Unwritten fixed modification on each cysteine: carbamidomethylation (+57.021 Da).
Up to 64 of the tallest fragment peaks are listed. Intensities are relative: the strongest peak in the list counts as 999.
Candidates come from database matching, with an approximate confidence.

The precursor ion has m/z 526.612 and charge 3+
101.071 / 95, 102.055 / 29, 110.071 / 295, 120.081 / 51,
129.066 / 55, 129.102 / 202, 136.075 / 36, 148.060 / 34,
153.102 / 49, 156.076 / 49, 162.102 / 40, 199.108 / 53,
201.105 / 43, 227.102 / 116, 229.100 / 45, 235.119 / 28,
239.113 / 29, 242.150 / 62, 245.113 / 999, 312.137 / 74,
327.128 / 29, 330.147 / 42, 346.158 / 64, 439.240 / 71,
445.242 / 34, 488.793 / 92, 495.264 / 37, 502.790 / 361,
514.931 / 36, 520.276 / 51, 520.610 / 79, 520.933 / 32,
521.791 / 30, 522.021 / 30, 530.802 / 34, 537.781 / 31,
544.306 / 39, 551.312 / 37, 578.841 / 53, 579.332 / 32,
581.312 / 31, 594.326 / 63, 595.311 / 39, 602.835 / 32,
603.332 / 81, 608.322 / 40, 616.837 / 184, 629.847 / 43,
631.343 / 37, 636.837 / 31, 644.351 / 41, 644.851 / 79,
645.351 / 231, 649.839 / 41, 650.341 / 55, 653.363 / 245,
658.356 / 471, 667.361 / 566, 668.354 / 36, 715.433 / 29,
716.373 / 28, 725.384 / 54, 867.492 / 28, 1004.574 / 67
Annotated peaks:
101.071 → a2+
102.055 → Imm-E
110.071 → Imm-H
129.066 → b2+
148.060 → y1+
199.108 → int. TP
201.105 → int. PM-CO
227.102 → y2-H2O+
229.100 → int. PM
235.119 → int. HP
242.150 → b3+
245.113 → y2+
312.137 → int. PMT-H2O
330.147 → int. PMT
346.158 → y3+
502.790 → b9++
520.610 → precursor-H2O+++
520.933 → precursor-NH3+++
551.312 → b10++
608.322 → b11-NH3++
616.837 → b11++
658.356 → b12-H2O++
667.361 → b12++
716.373 → y12-H2O++
725.384 → y12++
1004.574 → b9+
Proposed peptide: GAIVRQKNHPMTPE, confident, 99%
Modifications: none
Chemical formula: C67H112N22O20S
Bond coverage: 7 of 13
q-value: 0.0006
Precursor neutral mass: 1576.814 Da
Peptide ends: one end was not made by the enzyme
Stretches of unproven order: G1-A2, V4-H9

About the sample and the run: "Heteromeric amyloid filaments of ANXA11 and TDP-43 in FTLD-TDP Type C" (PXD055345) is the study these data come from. The material is from Homo sapiens. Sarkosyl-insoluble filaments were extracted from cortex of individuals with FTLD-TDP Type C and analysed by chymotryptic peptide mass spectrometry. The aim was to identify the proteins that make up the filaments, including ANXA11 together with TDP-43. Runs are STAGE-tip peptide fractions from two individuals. The sample: material: prefrontal cortex, sarkosyl-insoluble filament extract; clinical group: FTLD-TDP type C; extract: sarkosyl-insoluble, chymotrypsin digest; fraction: 3. The peptides result from digestion with chymotrypsin. Spectra were recorded on Q Exactive Plus using HCD fragmentation.